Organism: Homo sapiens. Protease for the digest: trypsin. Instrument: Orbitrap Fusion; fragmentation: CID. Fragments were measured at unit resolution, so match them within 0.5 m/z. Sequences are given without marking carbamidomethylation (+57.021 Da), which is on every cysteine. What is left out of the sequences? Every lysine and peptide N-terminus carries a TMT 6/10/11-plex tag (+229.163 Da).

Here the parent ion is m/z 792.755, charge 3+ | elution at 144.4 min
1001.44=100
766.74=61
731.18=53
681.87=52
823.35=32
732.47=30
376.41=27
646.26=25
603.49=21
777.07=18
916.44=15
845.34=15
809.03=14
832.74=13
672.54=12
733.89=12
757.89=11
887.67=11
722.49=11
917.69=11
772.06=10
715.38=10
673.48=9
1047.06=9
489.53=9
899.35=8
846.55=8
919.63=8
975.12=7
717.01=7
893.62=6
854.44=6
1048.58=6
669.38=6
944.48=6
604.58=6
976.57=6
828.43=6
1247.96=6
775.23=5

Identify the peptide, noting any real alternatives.
1. EFYSYQNEAVAIENIK, 99%

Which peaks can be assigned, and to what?
y1 376.41
y2 489.53
y3 603.49
y4 732.47
y6 916.44
y13^2+ 854.44
b3 669.38
b5 919.63
b8^2+ 646.26
b10^2+ 731.18
b11^2+ 766.74
b12^2+ 823.35
b13^2+ 887.67
b14^2+ 944.48
b15^2+ 1001.44
y4-17 715.38
y5-17 828.43
b9-18^2+ 672.54
y5 or y13-18^2+ 845.34
y3 M+1 604.58

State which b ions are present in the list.
b3, b5, b8, b10, b11, b12, b13, b14 and b15.

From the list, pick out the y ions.
y1, y2, y3, y4, y6 and y13.

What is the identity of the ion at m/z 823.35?
The identity of the m/z 823.35 peak is b12^2+: the first 12 residues (EFYSYQNEAVAI), charge 2+.